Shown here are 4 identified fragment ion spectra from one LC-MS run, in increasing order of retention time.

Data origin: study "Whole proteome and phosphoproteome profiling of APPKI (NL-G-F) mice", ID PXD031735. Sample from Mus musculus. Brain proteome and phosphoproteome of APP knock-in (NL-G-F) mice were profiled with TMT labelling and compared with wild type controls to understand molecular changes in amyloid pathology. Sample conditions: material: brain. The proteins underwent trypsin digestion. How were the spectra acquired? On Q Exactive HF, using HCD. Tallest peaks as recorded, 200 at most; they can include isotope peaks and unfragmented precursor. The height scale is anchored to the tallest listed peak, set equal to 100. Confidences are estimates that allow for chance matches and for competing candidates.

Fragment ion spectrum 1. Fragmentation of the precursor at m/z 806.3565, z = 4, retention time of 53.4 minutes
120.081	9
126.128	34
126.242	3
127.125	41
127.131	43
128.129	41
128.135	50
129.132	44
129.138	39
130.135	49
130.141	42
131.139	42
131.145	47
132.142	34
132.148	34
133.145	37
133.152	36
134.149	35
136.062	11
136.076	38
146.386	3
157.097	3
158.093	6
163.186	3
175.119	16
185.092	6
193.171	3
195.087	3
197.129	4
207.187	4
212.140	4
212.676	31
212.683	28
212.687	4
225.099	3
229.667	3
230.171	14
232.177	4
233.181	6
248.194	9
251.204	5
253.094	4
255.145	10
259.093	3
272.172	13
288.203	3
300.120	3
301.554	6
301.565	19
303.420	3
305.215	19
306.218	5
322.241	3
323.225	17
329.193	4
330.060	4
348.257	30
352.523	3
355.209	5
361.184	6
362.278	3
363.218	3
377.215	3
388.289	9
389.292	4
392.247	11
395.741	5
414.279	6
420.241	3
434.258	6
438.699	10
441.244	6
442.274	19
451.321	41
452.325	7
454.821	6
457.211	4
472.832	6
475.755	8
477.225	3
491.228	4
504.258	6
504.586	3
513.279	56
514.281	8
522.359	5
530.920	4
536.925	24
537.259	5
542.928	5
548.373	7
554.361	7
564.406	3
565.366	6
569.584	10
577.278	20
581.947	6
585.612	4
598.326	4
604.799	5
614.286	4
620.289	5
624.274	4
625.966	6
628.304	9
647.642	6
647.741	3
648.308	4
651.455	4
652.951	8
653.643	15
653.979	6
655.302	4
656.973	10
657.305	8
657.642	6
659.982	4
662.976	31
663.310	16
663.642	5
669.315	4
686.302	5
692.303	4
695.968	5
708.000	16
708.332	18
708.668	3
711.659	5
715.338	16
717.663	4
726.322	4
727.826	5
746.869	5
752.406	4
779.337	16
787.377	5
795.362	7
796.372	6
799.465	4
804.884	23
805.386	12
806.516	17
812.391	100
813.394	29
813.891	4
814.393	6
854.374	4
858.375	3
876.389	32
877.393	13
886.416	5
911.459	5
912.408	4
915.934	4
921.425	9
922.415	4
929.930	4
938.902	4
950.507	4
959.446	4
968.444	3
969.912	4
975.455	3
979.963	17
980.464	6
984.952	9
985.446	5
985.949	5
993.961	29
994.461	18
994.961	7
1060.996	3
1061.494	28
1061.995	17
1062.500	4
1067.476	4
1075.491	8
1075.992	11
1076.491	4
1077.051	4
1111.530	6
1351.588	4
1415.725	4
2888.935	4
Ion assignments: {"126.128": "reporter", "127.125": "reporter", "127.131": "reporter", "128.129": "reporter", "128.135": "reporter", "129.132": "reporter", "129.138": "reporter", "130.135": "reporter", "130.141": "reporter", "131.139": "reporter", "131.145": "reporter", "132.142": "reporter", "132.148": "reporter", "133.145": "reporter", "133.152": "reporter", "134.149": "reporter", "136.076": "imm(Y)", "158.093": "y1-NH3", "175.119": "y1", "255.145": "y2-NH3", "272.172": "y2", "300.120": "int(PSD)", "305.215": "whole tag", "306.218": "whole tag 13C", "355.209": "y3-CH4SO", "377.215": "b3++", "438.699": "y8++", "441.244": "b4++", "475.755": "b5-H3PO4++", "513.279": "y5-CH4SO", "514.281": "y5-CH4SO 13C", "569.584": "b10+++", "577.278": "y5", "604.799": "b7-H3PO4++", "628.304": "y6-CH4SO", "652.951": "b12+++", "692.303": "y6", "715.338": "y7-CH4SO", "779.337": "y7", "812.391": "y8-CH4SO", "813.394": "y8-CH4SO 13C", "814.393": "y8-CH4SO 13C2", "858.375": "y8-H2O", "876.389": "y8", "877.393": "y8 13C", "886.416": "b11-H3PO4++", "911.459": "y9-CH4SO", "929.930": "b12-H3PO4++", "950.507": "b5-H3PO4", "969.912": "b12-H2O++", "975.455": "y9", "993.961": "b13-H3PO4++", "994.461": "b13-H3PO4++ 13C", "994.961": "b13-H3PO4++ 13C2", "1075.491": "b14-H3PO4++", "1075.992": "b14-H3PO4++ 13C", "1076.491": "b14-H3PO4++ 13C2"}
Rank 1: [TMTpro]-RYEQS[Phospho]EEREDYSQYVPSDGTM[Oxidation]PR
Confidence: near certain, 99%
Other contenders: -
Modified residues: a TMTpro tag on the N-terminus, phosphorylation on S5 and oxidation on M21
Protein's organism: Mus musculus
Precursor neutral mass: 3221.397 Da
Residues whose order the peaks leave open: R1-E3, S5-D10, Y11-S12, Q13-Y14, G19-M21

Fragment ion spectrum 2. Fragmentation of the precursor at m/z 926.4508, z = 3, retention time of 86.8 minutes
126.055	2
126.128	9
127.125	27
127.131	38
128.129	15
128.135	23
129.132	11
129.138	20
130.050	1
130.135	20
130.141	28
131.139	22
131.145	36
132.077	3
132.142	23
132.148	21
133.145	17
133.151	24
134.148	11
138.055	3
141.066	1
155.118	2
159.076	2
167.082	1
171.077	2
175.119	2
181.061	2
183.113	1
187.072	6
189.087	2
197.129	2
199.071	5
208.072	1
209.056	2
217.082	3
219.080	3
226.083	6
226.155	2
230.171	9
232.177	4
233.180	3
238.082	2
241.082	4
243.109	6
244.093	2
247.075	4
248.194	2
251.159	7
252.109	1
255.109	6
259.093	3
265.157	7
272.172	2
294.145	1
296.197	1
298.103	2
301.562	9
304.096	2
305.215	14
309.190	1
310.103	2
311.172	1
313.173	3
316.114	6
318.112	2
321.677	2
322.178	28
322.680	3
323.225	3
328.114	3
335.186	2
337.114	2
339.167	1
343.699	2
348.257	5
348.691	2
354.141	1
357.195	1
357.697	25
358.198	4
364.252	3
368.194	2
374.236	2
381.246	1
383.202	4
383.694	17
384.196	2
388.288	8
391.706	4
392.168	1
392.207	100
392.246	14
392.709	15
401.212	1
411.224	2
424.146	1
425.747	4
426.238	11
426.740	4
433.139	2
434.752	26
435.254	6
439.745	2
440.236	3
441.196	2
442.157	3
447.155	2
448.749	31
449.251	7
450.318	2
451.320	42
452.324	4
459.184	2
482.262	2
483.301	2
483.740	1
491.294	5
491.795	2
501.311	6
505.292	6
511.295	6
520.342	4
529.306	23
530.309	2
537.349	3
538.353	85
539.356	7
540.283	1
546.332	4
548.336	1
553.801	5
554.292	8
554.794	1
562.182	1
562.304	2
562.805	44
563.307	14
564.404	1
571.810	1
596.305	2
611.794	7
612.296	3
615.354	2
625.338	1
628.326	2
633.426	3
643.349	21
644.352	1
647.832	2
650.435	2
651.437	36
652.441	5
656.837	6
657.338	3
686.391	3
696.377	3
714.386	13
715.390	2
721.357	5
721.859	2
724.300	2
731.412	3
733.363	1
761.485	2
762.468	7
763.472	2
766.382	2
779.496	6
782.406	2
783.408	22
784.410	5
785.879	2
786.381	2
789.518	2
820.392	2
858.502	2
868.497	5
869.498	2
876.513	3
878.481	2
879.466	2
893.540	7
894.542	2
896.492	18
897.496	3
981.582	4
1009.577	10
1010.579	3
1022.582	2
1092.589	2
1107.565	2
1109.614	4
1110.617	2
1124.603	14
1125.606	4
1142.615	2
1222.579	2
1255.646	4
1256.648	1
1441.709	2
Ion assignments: {"126.128": "reporter", "127.125": "reporter", "127.131": "reporter", "128.129": "reporter", "128.135": "reporter", "129.132": "reporter", "129.138": "reporter", "130.135": "reporter", "130.141": "reporter", "131.139": "reporter", "131.145": "reporter", "132.142": "reporter", "132.148": "reporter", "133.145": "reporter", "133.151": "reporter", "134.148": "reporter", "159.076": "int(GE-CO)", "187.072": "int(GE)", "189.087": "int(ES-CO)", "199.071": "int(ES-H2O)", "217.082": "int(ES)", "219.080": "int(DM-CO)", "226.083": "int(EN-H2O)", "241.082": "int(EE-H2O)", "243.109": "int(NQ)", "244.093": "int(EN)", "247.075": "int(DM)", "252.109": "int(HN)", "259.093": "int(EE)", "265.157": "b2++", "298.103": "int(GEE-H2O)", "304.096": "int(DMG)", "305.215": "whole tag", "313.173": "b3-H2O++", "316.114": "int(GEE)", "318.112": "int(MGE)", "322.178": "b3++", "322.680": "b3++ 13C", "348.691": "b4-H2O++", "357.697": "b4++", "358.198": "b4++ 13C", "364.252": "a1", "381.246": "y4-H2O++", "392.207": "b5-H3PO4++", "392.246": "b1", "392.709": "b5-H3PO4++ 13C", "433.139": "int(DMGE)", "441.196": "b5++", "447.155": "int(MGEE)", "448.749": "b6-H3PO4++", "449.251": "b6-H3PO4++ 13C", "451.320": "y1", "452.324": "y1 13C", "459.184": "int(SENQ)", "501.311": "a2", "505.292": "b7-H3PO4++", "511.295": "b2-H2O", "520.342": "y2-H2O", "529.306": "b2", "530.309": "b2 13C", "538.353": "y2", "539.356": "y2 13C", "562.805": "b8-H3PO4++", "563.307": "b8-H3PO4++ 13C", "611.794": "b8++", "612.296": "b8++ 13C", "615.354": "a3", "625.338": "b3-H2O", "628.326": "b9-H3PO4++", "633.426": "y3-H2O", "643.349": "b3", "644.352": "b3 13C", "651.437": "y3", "652.441": "y3 13C", "656.837": "b10-H3PO4++", "657.338": "b10-H3PO4++ 13C", "686.391": "a4", "696.377": "b4-H2O", "714.386": "b4", "715.390": "b4 13C", "721.357": "b11-H3PO4++", "721.859": "b11-H3PO4++ 13C", "761.485": "y4-H2O", "762.468": "y4-NH3", "763.472": "y4-NH3 13C", "779.496": "y4", "783.408": "b5-H3PO4", "784.410": "b5-H3PO4 13C", "785.879": "b12-H3PO4++", "786.381": "b12-H3PO4++ 13C", "876.513": "y5-NH3", "893.540": "y5", "894.542": "y5 13C", "896.492": "b6-H3PO4", "897.496": "b6-H3PO4 13C", "1009.577": "b7-H3PO4", "1010.579": "b7-H3PO4 13C", "1022.582": "y6", "1092.589": "y7-NH3", "1109.614": "y7", "1110.617": "y7 13C", "1124.603": "b8-H3PO4", "1125.606": "b8-H3PO4 13C", "1222.579": "b8", "1255.646": "b9-H3PO4", "1256.648": "b9-H3PO4 13C", "1441.709": "b11-H3PO4"}
Rank 1: [TMTpro]-SHNAS[Phospho]IIDMGEESENQLSK[TMTpro]
Confidence: near certain, 99%
Other contenders: -
Modified residues: a TMTpro tag on the N-terminus, phosphorylation on S5 and a TMTpro tag on K19
Protein's organism: Mus musculus
Precursor neutral mass: 2776.331 Da
Residues whose order the peaks leave open: I6-D8, M9-E12

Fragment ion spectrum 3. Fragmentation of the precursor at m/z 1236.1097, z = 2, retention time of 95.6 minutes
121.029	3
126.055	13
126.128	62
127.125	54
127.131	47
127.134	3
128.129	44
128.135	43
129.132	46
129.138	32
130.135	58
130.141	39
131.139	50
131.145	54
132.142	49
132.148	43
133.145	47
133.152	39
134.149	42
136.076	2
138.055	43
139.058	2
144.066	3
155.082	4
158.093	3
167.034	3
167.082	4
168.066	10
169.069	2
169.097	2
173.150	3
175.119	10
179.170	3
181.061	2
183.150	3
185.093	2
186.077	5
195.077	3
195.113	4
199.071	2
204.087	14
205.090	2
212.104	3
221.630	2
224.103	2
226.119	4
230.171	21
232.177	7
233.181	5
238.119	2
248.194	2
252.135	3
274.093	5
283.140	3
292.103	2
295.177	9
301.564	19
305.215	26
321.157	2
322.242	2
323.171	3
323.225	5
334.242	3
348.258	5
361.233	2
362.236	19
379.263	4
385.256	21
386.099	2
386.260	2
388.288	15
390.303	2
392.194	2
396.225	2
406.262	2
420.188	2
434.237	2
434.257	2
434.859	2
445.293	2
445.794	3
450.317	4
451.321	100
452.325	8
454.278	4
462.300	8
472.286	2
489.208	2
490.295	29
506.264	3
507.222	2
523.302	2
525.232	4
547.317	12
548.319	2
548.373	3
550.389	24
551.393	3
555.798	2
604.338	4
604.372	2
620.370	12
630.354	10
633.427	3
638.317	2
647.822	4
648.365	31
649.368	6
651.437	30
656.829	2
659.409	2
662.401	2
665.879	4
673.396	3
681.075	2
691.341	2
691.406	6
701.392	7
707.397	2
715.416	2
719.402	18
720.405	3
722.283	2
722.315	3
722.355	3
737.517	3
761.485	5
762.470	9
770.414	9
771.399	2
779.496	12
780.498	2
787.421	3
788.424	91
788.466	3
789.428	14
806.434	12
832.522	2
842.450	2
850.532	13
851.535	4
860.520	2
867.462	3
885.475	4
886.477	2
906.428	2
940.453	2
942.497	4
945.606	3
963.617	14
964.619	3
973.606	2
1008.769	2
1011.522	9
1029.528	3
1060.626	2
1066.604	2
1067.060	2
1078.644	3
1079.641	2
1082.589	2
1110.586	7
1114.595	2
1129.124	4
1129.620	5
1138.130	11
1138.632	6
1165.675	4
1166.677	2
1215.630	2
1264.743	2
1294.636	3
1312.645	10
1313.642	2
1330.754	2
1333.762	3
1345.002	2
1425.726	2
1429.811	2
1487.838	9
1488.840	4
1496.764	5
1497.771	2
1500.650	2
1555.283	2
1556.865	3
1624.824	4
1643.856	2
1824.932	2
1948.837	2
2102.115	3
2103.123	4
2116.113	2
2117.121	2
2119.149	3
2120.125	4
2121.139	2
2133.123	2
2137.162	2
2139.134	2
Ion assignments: {"126.128": "reporter", "127.125": "reporter", "127.131": "reporter", "127.134": "reporter", "128.129": "reporter", "128.135": "reporter", "129.132": "reporter", "129.138": "reporter", "130.135": "reporter", "130.141": "reporter", "131.139": "reporter", "131.145": "reporter", "132.142": "reporter", "132.148": "reporter", "133.145": "reporter", "133.152": "reporter", "134.149": "reporter", "155.082": "int(PG)", "305.215": "whole tag", "334.242": "a1", "362.236": "b1", "451.321": "y1", "452.325": "y1 13C", "462.300": "a2", "472.286": "b2-H2O", "490.295": "b2", "547.317": "b3", "548.319": "b3 13C", "550.389": "y2", "551.393": "y2 13C", "620.370": "a4", "630.354": "b4-H2O", "633.427": "y3-H2O", "648.365": "b4", "649.368": "b4 13C", "651.437": "y3", "691.406": "a5", "701.392": "b5-H2O", "719.402": "b5", "720.405": "b5 13C", "761.485": "y4-H2O", "762.470": "y4-NH3", "779.496": "y4", "780.498": "y4 13C", "788.424": "b6-H3PO4", "789.428": "b6-H3PO4 13C", "832.522": "y5-H2O", "850.532": "y5", "851.535": "y5 13C", "885.475": "b7-H3PO4", "886.477": "b7-H3PO4 13C", "942.497": "b8-H3PO4", "945.606": "y6-H2O", "963.617": "y6", "964.619": "y6 13C", "1060.626": "y7-H2O", "1078.644": "y7", "1079.641": "y7 13C", "1165.675": "y8", "1166.677": "y8 13C", "1264.743": "y9", "1333.762": "y10-H3PO4", "1487.838": "y12-H3PO4", "1488.840": "y12-H3PO4 13C"}
Rank 1: [TMTpro]-GQGTAS[Phospho]PGS[Phospho]VSDLAQTVK[TMTpro]
Confidence: near certain, 98%
Other contenders: -
Modified residues: a TMTpro tag on the N-terminus, phosphorylation on S6, phosphorylation on S9 and a TMTpro tag on K18
Protein's organism: Mus musculus
Precursor neutral mass: 2470.205 Da
Residues whose order the peaks leave open: S6-S9

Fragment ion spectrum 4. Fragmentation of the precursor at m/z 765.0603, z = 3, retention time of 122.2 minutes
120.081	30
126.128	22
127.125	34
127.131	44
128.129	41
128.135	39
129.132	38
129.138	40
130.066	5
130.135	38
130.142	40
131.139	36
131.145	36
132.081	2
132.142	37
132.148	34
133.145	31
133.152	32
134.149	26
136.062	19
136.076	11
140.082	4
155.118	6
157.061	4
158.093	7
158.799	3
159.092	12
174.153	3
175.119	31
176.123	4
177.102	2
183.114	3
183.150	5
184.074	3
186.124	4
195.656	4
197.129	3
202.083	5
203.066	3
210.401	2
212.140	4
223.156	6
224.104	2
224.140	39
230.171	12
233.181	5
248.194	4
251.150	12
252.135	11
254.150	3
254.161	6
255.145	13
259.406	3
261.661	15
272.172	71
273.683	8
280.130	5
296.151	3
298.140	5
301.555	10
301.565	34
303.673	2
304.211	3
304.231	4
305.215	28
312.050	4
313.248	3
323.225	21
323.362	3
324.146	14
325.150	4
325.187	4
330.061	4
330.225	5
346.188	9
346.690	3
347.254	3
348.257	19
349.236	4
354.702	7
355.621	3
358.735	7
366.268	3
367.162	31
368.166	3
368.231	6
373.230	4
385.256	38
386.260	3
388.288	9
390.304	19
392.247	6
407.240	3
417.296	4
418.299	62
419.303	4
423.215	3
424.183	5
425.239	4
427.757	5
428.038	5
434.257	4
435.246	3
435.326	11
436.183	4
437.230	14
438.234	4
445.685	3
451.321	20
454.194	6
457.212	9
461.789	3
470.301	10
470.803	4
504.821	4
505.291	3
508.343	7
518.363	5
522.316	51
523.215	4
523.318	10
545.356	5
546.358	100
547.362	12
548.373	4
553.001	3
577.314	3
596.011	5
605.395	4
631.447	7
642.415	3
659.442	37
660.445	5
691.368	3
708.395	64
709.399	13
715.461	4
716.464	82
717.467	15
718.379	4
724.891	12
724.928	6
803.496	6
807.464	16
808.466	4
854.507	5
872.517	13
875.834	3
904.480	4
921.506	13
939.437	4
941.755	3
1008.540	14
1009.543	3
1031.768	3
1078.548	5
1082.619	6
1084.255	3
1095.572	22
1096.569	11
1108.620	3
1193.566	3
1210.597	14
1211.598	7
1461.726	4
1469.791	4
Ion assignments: {"126.128": "reporter", "127.125": "reporter", "127.131": "reporter", "128.129": "reporter", "128.135": "reporter", "129.132": "reporter", "129.138": "reporter", "130.135": "reporter", "130.142": "reporter", "131.139": "reporter", "131.145": "reporter", "132.142": "reporter", "132.148": "reporter", "133.145": "reporter", "133.152": "reporter", "134.149": "reporter", "158.093": "y1-NH3", "159.092": "imm(W)", "175.119": "y1", "176.123": "y1 13C", "184.074": "int(SN-H2O)", "202.083": "int(SN)", "203.066": "int(DS)", "223.156": "int(HL-CO)", "251.150": "int(HL)", "254.161": "y2-H2O", "255.145": "y2-NH3", "261.661": "y4++", "272.172": "y2", "296.151": "int(WH-CO)", "305.215": "whole tag", "324.146": "int(WH)", "325.150": "int(WH) 13C", "346.188": "y5-NH3++", "346.690": "y5-NH3++ 13C", "354.702": "y5++", "368.231": "y3-NH3", "385.256": "y3", "386.260": "y3 13C", "390.304": "a1", "418.299": "b1", "419.303": "b1 13C", "423.215": "int(VWH)", "437.230": "int(WHL)", "438.234": "int(WHL) 13C", "505.291": "y4-NH3", "518.363": "a2", "522.316": "y4", "523.318": "y4 13C", "546.358": "b2", "547.362": "b2 13C", "631.447": "a3", "642.415": "b3-NH3", "659.442": "b3", "660.445": "b3 13C", "691.368": "y5-NH3", "708.395": "y5", "709.399": "y5 13C", "716.464": "b4", "717.467": "b4 13C", "803.496": "b5", "807.464": "y6", "808.466": "y6 13C", "872.517": "b6-H3PO4", "904.480": "y7-NH3", "921.506": "y7", "1008.540": "y8", "1009.543": "y8 13C", "1078.548": "y9-NH3", "1095.572": "y9", "1096.569": "y9 13C", "1193.566": "y10-NH3", "1210.597": "y10", "1211.598": "y10 13C"}
Rank 1: [TMTpro]-LQLGSS[Phospho]LDSSNVWHLPR
Confidence: near certain, 98%
Other contenders: -
Modified residues: a TMTpro tag on the N-terminus and phosphorylation on S6
Precursor neutral mass: 2292.159 Da
Residues whose order the peaks leave open: S6-L7